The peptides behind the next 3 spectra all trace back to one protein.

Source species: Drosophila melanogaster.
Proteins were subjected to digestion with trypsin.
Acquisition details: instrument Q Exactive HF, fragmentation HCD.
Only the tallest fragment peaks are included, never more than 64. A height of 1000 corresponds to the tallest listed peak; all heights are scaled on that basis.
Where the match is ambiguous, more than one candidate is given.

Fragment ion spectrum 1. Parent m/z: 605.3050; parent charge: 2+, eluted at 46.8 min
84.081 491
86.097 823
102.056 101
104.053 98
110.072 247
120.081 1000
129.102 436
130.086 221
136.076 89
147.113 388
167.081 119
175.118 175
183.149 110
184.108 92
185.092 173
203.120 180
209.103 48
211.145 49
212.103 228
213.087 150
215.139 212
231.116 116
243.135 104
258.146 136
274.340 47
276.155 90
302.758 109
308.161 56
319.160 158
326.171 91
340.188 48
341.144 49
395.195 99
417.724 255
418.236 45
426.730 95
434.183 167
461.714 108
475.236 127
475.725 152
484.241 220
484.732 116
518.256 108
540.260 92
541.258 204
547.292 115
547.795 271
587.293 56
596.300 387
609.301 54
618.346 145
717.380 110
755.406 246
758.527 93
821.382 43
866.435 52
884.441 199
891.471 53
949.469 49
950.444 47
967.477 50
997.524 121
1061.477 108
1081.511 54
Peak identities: 84.081: immonium K-NH3; 86.097: immonium L/I; 102.056: immonium E; 110.072: immonium H; 129.102: y1-H2O; 130.086: y1-NH3; 147.113: y1; 185.092: a2; 213.087: b2; 258.146: y2-H2O; 276.155: y2; 308.161: b3-H2O; 326.171: b3; 340.188: internal PLE; 547.795: y10++; 596.300: p-H2O++; 618.346: y6; 755.406: y7; 821.382: b8; 866.435: y8-H2O; 884.441: y8; 997.524: y9
Interpretation: DPLEHATGIEK (fairly high)

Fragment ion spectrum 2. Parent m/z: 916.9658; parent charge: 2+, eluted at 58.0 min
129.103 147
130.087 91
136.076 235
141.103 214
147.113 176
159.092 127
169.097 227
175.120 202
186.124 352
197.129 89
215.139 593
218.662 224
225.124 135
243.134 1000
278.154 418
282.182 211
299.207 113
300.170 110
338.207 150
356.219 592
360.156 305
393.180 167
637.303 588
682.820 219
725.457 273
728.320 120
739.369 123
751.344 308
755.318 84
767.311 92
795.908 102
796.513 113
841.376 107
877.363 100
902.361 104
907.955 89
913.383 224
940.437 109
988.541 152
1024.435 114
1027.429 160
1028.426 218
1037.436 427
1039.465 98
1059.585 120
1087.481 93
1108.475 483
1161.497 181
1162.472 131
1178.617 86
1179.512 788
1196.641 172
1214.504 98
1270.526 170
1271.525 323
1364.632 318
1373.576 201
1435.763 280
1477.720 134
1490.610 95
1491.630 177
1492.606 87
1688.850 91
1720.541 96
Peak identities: 129.103: y1-H2O; 130.087: y1-NH3; 147.113: y1; 215.139: a2; 225.124: b2-H2O; 243.134: b2; 278.154: y2; 299.207: internal LK(cam); 338.207: b3-H2O; 356.219: b3; 360.156: internal PFD; 393.180: y3; 637.303: y5; 682.820: y12++; 725.457: b6; 739.369: y13++; 751.344: y6; 795.908: y14++; 907.955: p-H2O++; 1037.436: y9; 1108.475: y10; 1161.497: y11-H2O; 1178.617: b11-H2O; 1179.512: y11; 1196.641: b11; 1364.632: y12; 1477.720: y13
Interpretation: ELLLK(cam)AAGNDNPFDMK (fairly high)

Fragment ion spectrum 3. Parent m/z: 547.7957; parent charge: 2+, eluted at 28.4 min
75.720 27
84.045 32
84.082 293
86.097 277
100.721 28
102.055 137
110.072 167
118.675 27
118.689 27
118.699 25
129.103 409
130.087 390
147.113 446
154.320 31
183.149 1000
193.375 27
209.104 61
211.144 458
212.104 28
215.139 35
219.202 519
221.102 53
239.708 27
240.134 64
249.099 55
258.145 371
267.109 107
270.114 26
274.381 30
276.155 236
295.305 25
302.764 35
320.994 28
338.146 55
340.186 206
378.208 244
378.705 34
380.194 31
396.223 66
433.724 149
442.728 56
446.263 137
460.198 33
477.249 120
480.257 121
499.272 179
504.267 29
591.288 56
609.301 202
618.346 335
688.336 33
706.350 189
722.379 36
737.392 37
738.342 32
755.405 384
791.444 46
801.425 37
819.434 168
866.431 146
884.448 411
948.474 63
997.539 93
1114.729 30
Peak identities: 84.045: immonium E-H2O; 84.082: immonium K-NH3; 86.097: immonium L/I; 102.055: immonium E; 110.072: immonium H; 129.103: y1-H2O; 130.087: y1-NH3; 147.113: y1; 183.149: a2; 209.104: internal HA; 211.144: b2; 249.099: internal EH-H2O; 258.145: y2-H2O; 267.109: internal EH; 276.155: y2; 338.146: internal EHA; 340.186: b3; 378.208: y7++; 380.194: internal LEH; 433.724: y8-H2O++; 442.728: y8++; 446.263: y4; 477.249: b4; 499.272: y9++; 618.346: y6; 688.336: b7-H2O; 706.350: b7; 737.392: y7-H2O; 755.405: y7; 791.444: a8; 801.425: b8-H2O; 819.434: b8; 866.431: y8-H2O; 884.448: y8; 948.474: b9; 997.539: y9
Interpretation: PLEHATGIEK (high)

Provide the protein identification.
RH49324p (COX5B, Q86NN8).

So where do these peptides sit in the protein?
DPLEHATGIEK (65-75), PLEHATGIEK (66-75), ELLLKAAGNDNPFDMK (77-92).

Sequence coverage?
27/154 residues (18%).